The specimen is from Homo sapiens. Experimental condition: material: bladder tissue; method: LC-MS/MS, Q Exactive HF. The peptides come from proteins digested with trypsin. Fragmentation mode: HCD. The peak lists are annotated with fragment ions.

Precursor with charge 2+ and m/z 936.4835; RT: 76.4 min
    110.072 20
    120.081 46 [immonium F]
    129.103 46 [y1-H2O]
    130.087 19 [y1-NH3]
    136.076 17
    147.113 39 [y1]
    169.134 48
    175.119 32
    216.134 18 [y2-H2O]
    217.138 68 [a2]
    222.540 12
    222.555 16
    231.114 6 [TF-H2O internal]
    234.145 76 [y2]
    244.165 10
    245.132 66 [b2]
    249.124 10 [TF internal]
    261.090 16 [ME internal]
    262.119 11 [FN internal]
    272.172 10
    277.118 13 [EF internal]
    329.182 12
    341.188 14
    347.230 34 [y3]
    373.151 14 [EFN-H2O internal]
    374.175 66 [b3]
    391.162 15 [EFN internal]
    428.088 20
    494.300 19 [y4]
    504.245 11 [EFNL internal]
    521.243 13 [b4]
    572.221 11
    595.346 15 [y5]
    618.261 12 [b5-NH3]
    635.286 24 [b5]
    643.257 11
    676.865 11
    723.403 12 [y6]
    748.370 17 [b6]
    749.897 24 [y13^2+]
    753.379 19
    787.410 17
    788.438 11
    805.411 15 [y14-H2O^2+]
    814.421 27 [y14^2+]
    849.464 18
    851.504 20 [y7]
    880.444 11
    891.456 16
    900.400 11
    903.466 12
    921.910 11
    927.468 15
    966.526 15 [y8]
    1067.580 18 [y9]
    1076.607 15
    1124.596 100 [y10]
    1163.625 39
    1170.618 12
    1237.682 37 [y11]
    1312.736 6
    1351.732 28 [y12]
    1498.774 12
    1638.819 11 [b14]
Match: LMEFNLGTDKQTFLSK (confident)
Chemical formula: C84H134N20O26S | Monoisotopic mass: 1870.9499 Da | Explained intensity: 68% | Backbone bonds with an ion: 14 of 15 | Protein: Exocyst complex component 5 (EXOC5, O00471) | Protein positions: 321-336 | Taxon: Homo sapiens | Residues the ladder does not order: L1-M2